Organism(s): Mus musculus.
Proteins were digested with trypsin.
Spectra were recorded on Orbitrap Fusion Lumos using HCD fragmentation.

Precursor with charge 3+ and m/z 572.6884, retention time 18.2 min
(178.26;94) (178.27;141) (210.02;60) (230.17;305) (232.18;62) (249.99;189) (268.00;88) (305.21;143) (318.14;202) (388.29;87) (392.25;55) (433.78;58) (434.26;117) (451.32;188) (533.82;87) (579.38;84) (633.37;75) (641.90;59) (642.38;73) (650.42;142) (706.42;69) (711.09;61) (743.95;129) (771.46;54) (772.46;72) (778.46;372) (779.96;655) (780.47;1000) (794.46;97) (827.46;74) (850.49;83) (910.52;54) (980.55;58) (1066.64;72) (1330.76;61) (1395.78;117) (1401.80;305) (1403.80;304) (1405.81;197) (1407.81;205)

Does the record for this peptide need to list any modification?
Yes. Modification(s): a TMTpro tag on the N-terminus, a TMTpro tag on K2 and a TMTpro tag on K7.

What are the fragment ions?
y1 +K[TMTpro] 451.32
y2 +Q 579.38
y3 +A 650.42
y5 +AE 850.49
y6(2+) +K[TMTpro] 641.90
b1 +[TMTpro]-E 434.26
b2(2+) +K[TMTpro] 433.78
b4 +AE 1066.64
b4(2+) 533.82
b6(2+) +AQ 633.37
cleaved tag 305.21

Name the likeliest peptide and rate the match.
[TMTpro]-EK[TMTpro]AEAQK[TMTpro] (99%)